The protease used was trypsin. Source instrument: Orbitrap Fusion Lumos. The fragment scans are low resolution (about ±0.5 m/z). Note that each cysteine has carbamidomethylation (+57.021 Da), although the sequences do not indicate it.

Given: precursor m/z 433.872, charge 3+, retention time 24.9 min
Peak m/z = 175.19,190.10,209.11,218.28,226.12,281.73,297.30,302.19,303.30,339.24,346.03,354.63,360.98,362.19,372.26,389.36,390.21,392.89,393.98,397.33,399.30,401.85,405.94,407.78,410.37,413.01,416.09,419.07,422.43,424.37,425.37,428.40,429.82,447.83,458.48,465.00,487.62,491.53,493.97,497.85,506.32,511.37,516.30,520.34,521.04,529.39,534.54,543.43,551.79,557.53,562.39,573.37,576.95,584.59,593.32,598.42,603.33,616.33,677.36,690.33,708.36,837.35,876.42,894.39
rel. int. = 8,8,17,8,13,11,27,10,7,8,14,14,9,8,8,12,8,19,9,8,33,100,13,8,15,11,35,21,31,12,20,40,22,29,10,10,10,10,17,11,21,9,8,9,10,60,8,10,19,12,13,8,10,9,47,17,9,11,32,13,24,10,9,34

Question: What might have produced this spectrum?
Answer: NKYGEDSCKAK 99%

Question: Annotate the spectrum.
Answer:
- 218.28: y2
- 226.12: b2-NH3
- 297.30: y5 2+
- 354.63: y6 2+ or b6 2+
- 447.83: y8 2+
- 506.32: y4
- 529.39: y9 2+
- 593.32: y5 or y10 2+
- 690.33: y6-H2O or b6-NH3
- 708.36: y6
- 837.35: y7
- 894.39: y8

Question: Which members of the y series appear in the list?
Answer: y2, y4, y5, y6, y7, y8 and y9.

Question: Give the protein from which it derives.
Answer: Titin (TTN, A0ABM5EUM0), residues 33844 to 33854.

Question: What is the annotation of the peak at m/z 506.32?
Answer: Assignment for m/z 506.32: y4, i.e. the last 4 residues (CKAK), charge 1+.

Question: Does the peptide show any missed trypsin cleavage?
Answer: Missed cleavages: 2; C-terminal to K2 and K9.